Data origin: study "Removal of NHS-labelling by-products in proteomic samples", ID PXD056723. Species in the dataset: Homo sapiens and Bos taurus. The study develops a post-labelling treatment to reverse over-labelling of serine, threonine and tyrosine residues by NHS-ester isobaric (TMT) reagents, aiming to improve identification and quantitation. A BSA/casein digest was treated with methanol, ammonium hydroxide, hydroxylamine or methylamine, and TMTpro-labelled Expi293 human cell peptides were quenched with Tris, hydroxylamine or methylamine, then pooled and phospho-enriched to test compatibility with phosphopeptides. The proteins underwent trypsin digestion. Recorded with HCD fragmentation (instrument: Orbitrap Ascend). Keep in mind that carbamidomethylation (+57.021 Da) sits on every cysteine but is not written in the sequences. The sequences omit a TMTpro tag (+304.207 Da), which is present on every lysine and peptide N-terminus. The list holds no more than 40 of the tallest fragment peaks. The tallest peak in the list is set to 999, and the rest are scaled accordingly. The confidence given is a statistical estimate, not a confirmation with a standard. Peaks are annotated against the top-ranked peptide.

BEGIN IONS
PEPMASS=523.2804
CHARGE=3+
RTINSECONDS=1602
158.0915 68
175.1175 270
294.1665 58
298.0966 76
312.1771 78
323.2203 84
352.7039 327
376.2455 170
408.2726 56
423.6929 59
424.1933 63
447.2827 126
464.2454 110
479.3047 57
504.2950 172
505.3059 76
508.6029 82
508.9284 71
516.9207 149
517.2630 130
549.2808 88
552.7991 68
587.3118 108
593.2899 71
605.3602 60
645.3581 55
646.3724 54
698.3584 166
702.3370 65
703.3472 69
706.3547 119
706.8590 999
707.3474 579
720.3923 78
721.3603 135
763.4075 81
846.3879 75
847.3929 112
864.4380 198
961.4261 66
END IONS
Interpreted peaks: {"y1": 175.1175, "y4": 464.2454, "y5": 593.2899, "y7": 763.4075, "y8": 864.4380, "b4^2+": 352.7039, "b8^2+": 552.7991, "y1-NH3": 158.0915}
Ranking:
* GRADTGLETSTR | high
Modifications: only the fixed ones; Elemental formula: C57[13C]7H111N19[15N]2O24; Precursor mass error: -5.9 ppm; Explained intensity: 22%; Backbone bonds with an ion: 5 of 11; Species: Homo sapiens; Neutral mass: 1566.819 Da